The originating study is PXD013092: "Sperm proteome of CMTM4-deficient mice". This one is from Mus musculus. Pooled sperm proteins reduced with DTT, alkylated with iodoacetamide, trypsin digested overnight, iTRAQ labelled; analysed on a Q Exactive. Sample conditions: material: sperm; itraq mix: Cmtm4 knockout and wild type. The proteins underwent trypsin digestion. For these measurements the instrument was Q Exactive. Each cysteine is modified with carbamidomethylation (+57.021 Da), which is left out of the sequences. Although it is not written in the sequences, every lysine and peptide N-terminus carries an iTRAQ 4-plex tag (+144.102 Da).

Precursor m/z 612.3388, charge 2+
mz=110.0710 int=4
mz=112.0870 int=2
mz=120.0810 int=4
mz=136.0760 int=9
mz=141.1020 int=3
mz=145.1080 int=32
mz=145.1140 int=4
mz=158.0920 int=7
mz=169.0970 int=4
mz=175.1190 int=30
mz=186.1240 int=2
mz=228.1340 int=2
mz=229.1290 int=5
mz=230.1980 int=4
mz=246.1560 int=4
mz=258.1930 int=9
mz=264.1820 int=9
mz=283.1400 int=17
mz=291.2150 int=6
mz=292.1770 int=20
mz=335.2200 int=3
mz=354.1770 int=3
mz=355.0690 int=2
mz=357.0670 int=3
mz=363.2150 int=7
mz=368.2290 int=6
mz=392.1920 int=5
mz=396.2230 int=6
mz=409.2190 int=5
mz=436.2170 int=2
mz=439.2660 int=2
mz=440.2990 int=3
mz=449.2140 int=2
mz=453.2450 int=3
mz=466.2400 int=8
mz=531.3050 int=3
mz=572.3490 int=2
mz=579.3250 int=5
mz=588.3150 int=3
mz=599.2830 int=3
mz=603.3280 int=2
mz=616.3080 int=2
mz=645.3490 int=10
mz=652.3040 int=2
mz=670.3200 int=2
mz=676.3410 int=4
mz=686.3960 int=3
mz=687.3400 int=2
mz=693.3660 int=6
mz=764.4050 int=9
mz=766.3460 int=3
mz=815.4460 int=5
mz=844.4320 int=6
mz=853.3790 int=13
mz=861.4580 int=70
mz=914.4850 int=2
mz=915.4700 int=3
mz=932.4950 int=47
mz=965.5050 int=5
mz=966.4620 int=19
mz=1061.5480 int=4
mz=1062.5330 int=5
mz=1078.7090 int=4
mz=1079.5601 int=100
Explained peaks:
175.1190 → y1 +R
246.1560 → y2 +A
409.2190 → y3 +Y
466.2400 → y4 +G
579.3250 → y5 +I
693.3660 → y6 +N
764.4050 → y7 +A
861.4580 → y8 +P
932.4950 → y9 +A
292.1770 → b1 +F
363.2150 → b2 +A
531.3050 → b4 +PA
645.3490 → b5 +N
815.4460 → b7 +IG
158.0920 → y1-NH3
229.1290 → y2-NH3
392.1920 → y3-NH3
449.2140 → y4-NH3
676.3410 → y6-NH3
844.4320 → y8-NH3
915.4700 → y9-NH3
264.1820 → a1
335.2200 → a2
603.3280 → prec-H2O++
141.1020 → AP-CO internal
169.0970 → AP internal
228.1340 → NI internal
283.1400 → PAN internal
354.1770 → APAN internal
396.2230 → PANI internal
453.2450 → PANIG internal
616.3080 → PANIGY internal
112.0870 → immonium R-NH3
120.0810 → immonium F
136.0760 → immonium Y
145.1080 → tag ion
Best candidate: FAPANIGYAR 99%
Modified residues: only the fixed ones | Formula: C54[13C]3H86N15[15N]O14 | Error: +4.1 ppm | Matched intensity: 62% | Protein match: Transmembrane 7 superfamily member 3 (Tm7sf3, Q9CRG1) | Position in protein: 159-168 | Taxon: Mus musculus | Observed mass: 1222.663 Da